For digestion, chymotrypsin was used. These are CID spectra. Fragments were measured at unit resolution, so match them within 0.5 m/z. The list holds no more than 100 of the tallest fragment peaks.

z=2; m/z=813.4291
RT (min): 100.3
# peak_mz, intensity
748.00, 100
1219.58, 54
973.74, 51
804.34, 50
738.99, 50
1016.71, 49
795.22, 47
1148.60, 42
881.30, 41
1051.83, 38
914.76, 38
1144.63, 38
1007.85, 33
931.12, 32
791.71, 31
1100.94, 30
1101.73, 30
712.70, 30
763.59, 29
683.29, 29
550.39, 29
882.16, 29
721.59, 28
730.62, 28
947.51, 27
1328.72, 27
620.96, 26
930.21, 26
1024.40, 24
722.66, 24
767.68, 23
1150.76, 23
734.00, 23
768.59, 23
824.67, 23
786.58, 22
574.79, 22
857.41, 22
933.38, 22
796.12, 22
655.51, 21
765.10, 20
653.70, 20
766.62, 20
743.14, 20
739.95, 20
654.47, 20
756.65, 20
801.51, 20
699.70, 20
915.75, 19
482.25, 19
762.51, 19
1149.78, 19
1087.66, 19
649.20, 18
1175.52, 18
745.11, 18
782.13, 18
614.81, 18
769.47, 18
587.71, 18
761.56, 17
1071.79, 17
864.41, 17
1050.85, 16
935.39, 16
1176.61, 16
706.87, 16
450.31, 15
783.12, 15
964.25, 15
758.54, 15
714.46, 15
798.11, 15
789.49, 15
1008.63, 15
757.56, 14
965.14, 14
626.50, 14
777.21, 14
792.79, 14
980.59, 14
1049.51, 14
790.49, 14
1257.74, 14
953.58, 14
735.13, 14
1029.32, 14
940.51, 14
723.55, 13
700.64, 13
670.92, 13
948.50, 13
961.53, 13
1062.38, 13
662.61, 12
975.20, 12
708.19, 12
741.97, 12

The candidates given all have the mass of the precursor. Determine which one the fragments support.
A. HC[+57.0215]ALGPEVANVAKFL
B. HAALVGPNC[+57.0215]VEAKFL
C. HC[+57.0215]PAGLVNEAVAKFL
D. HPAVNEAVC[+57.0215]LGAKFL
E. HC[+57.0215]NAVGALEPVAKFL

Choose A, HC[+57.0215]ALGPEVANVAKFL. b and y ions that find a matching peak: 15 for A, 7 for B, 9 for C, 5 for D and 7 for E.

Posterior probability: 0.99
Ion assignments: 482.25 (b4), 748.00 (b14(2+)), 762.51 (y7), 804.34 (prec-H2O(2+)), 864.41 (b8), 935.39 (b9), 1049.51 (b10), 1087.66 (y10), 1144.63 (y11), 1148.60 (b11), 1149.78 (b11 13C), 1219.58 (b12), 1257.74 (y12), 1328.72 (y13)